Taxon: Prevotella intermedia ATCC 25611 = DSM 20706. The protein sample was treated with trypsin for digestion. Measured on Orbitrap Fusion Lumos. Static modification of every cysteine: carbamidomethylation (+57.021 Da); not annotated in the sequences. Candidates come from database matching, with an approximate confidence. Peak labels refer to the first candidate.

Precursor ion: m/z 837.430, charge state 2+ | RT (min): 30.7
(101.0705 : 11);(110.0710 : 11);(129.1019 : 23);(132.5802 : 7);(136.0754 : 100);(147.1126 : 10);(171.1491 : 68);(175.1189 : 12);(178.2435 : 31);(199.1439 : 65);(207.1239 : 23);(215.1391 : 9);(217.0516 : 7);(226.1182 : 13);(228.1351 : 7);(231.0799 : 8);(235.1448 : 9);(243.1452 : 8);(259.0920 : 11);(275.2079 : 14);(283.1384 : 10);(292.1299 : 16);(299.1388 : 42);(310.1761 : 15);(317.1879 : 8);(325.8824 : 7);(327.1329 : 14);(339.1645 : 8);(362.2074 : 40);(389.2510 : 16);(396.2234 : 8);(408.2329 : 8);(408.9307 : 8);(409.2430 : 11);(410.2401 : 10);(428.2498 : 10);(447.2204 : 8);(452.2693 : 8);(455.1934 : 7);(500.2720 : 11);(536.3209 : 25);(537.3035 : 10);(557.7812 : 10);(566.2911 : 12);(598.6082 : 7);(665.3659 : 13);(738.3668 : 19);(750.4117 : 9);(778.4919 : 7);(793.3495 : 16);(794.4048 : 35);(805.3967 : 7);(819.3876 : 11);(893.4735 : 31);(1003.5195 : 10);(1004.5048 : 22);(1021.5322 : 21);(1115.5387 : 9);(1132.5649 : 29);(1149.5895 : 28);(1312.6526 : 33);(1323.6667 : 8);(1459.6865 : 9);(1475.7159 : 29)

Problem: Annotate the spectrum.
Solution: 101.0705: imm(Q) | 129.1019: y1-H2O | 136.0754: imm(Y) | 147.1126: y1 | 171.1491: a2 | 199.1439: b2 | 228.1351: internal QV | 243.1452: internal NK | 259.0920: internal EE | 275.2079: y2 | 292.1299: internal YQ | 299.1388: internal YY-CO | 327.1329: internal YY | 362.2074: b3 | 389.2510: y3 | 455.1934: internal YYQ | 536.3209: y4 | 566.2911: y9-H2O 2+ | 665.3659: y5 | 738.3668: y11 2+ | 794.4048: y6 | 893.4735: y7 | 1003.5195: y8-H2O | 1004.5048: y8-NH3 | 1021.5322: y8 | 1132.5649: y9-NH3 | 1149.5895: y9 | 1312.6526: y10 | 1475.7159: y11

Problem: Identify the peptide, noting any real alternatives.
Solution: VVYYQQVEEFNKK
Confidence: 99%

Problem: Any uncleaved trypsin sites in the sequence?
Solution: Yes: after K12 (1 in all).

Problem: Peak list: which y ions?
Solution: y1, y2, y3, y4, y5, y6, y7, y8, y9, y10 and y11.

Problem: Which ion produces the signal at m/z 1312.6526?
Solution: m/z 1312.6526 = y10; the last 10 residues (YQQVEEFNKK), charge 1+.

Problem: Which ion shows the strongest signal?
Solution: Assignment for m/z 136.0754: imm(Y), i.e. the immonium ion of tyrosine.